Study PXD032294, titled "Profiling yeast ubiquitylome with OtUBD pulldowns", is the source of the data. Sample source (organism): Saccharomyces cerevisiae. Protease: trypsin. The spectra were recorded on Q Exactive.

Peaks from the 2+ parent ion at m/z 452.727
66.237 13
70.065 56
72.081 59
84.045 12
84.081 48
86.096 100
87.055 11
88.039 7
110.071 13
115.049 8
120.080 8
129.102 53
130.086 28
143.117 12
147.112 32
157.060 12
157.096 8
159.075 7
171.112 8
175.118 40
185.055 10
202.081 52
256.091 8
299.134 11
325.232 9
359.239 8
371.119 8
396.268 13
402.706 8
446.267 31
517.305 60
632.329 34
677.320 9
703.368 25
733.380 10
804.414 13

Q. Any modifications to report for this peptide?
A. Modifications to report: none.

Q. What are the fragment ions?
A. 175.118 [y1+], 359.239 [y3+], 446.267 [y4+], 517.305 [y5+], 632.329 [y6+], 703.368 [y7+], 202.081 [b2+], 185.055 [b2-NH3+], 256.091 [b3-NH3+], 371.119 [b4-NH3+], 159.075 [int AS], 86.096 [imm. L/I], 87.055 [imm. N], 88.039 [imm. D]

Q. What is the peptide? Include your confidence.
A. SNADASALR
ID confidence: 0.99